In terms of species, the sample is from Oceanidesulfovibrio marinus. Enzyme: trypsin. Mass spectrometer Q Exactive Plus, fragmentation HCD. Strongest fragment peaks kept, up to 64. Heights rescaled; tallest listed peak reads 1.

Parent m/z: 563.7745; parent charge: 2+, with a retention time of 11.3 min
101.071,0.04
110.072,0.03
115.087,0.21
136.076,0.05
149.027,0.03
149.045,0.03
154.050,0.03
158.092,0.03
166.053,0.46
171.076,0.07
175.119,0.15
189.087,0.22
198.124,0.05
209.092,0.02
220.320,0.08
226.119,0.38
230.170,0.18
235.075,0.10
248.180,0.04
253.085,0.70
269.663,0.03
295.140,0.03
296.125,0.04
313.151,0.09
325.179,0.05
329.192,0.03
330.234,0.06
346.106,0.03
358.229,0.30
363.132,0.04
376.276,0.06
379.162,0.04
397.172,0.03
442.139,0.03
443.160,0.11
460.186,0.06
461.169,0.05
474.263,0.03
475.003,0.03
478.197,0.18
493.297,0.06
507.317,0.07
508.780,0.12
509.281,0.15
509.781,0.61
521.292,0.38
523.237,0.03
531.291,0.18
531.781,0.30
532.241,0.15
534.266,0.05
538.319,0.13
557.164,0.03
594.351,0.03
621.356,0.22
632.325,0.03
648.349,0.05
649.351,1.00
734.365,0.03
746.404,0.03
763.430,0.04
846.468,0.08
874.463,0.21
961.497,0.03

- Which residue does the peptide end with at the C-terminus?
  That is methionine (M).

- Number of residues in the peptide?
  A total of 7 residues.

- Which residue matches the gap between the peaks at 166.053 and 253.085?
  The interval measures 87.032 and matches serine (S), residue mass 87.032.

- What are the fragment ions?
  y1+ at 166.05, y2+ at 253.09, y4+ at 478.20, b1+ at 358.23, b2+ at 521.29, b3+ at 649.35, b4+ at 746.40, b5+ at 874.46, b6+ at 961.50, y2-CH4SO+ at 189.09, y2-H2O+ at 235.08, y3-H2O+ at 363.13, y4-H2O+ at 460.19, y4-NH3+ at 461.17, b3-NH3+ at 632.33, a1+ at 330.23, a2+ at 493.30, a3+ at 621.36, a5+ at 846.47, int. QP-CO at 198.12, int. QP at 226.12, int. PQS-H2O at 295.14, int. PQS at 313.15, imm Q at 101.07, imm Y at 136.08, intact tag at 230.17

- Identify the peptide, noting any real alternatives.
  (tmt)-QYQPQSM(ox) (high)